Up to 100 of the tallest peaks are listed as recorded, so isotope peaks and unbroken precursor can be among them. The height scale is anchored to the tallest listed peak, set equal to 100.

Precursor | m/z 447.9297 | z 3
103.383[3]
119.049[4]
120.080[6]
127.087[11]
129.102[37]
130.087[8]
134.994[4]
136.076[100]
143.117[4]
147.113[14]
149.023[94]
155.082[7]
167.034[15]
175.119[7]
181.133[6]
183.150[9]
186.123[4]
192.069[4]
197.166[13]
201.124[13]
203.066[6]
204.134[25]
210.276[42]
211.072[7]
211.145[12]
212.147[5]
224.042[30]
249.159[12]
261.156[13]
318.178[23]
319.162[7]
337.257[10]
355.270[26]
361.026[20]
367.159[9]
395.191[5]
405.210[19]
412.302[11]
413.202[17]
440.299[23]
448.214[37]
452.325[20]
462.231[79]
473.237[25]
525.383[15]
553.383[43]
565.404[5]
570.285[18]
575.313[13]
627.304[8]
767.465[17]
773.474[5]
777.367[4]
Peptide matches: {"KLLPLSDLGSGGGK": "secure, 99%"}
Modifications: none
Monoisotopic mass: 1340.7664 Da
Share of listed intensity explained: 34%
From protein: ATP synthase gamma chain (atpG, P37810)
Location: 187-200
Protein's organism: Bacillus subtilis
Neutral mass: 1340.767 Da
Order not fixed by the main ion series: K1-L3, S6-D7
Assigned peaks: 147.113: y1, 204.134: y2, 261.156: y3, 318.178: y4, 405.210: y5, 462.231: y6, 575.313: y7, 777.367: y9, 355.270: b3, 452.325: b4, 565.404: b5, 767.465: b7, 129.102: y1-H2O, 130.087: y1-NH3, 186.123: y2-H2O, 337.257: b3-H2O, 413.202: internal-PLSD

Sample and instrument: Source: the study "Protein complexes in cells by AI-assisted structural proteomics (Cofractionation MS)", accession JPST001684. The origin of the sample is Bacillus subtilis subsp. subtilis str. 168. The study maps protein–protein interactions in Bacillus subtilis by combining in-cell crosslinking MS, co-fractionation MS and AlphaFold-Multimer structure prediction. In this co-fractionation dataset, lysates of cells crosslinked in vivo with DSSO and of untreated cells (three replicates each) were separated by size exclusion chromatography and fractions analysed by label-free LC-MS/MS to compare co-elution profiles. Sample conditions: strain: 168. The digesting enzyme was trypsin. The data come from Q Exactive.